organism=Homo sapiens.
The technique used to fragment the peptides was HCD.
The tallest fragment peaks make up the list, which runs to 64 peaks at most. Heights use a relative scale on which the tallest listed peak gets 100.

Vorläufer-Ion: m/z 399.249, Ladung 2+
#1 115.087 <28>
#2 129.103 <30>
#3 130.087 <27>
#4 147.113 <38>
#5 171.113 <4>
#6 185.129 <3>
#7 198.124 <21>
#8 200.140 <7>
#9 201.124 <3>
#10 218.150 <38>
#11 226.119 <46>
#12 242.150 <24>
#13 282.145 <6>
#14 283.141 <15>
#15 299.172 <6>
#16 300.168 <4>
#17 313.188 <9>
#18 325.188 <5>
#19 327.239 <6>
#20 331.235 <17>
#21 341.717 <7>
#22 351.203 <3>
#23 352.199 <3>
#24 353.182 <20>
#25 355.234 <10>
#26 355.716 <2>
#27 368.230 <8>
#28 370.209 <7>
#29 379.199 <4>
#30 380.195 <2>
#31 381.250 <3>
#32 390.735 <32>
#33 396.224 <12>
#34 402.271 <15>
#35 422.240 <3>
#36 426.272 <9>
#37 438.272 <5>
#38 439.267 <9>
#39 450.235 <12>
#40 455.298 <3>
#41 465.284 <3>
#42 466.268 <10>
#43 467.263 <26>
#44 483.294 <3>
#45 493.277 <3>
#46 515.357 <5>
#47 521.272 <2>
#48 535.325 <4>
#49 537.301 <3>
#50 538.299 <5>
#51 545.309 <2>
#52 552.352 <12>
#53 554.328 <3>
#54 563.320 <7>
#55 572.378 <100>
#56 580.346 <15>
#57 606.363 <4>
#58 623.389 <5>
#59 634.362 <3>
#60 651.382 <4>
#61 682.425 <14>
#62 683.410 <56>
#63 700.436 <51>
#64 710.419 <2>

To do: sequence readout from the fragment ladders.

Neutral precursor mass: 796.483 Da, from m/z 399.249 at charge 2+.

The y series is read from the C-terminus and starts from water plus a proton (19.018):
y1 147.113: +128.095 = K
y2 218.150: +71.037 = A
y3 331.235: +113.085 = L/I
y4 402.271: +71.036 = A
y5 515.357: +113.086 = L/I
y6 572.378: +57.021 = G
y7 700.436: +128.058 = Q
Delta mass, final y ion to intact peptide (MH+): 97.05 = P

Starting from a proton (1.007), the b series reads from the N-terminus:
b2 226.119: +225.112 = a mass that would fit P + Q
b3 283.141: +57.022 = G
b4 396.224: +113.083 = L/I
b5 467.263: +71.039 = A
b6 580.346: +113.083 = L/I
b7 651.382: +71.036 = A
Last b -> MH+ - H2O (whole peptide): 128.10 = K

The sequence assigned to this spectrum is PQGLALAK, and its computed mass is 796.481 Da. Telling L from I takes more than these masses.

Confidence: very high
Fragment annotation: 129.103 y1-H2O | 130.087 y1-NH3 | 147.113 y1 | 171.113 int GL | 185.129 int LA | 198.124 a2 | 200.140 y2-H2O | 201.124 y2-NH3 | 218.150 y2 | 226.119 b2 | 242.150 int GLA | 283.141 b3 | 299.172 int QGL | 331.235 y3 | 355.234 int GLAL | 368.230 a4 | 370.209 int QGLA | 379.199 b4-NH3 | 390.735 parent-NH3++ | 396.224 b4 | 402.271 y4 | 439.267 a5 | 450.235 b5-NH3 | 467.263 b5 | 515.357 y5 | 552.352 a6 | 563.320 b6-NH3 | 572.378 y6 | 580.346 b6 | 623.389 a7 | 634.362 b7-NH3 | 651.382 b7 | 683.410 y7-NH3 | 700.436 y7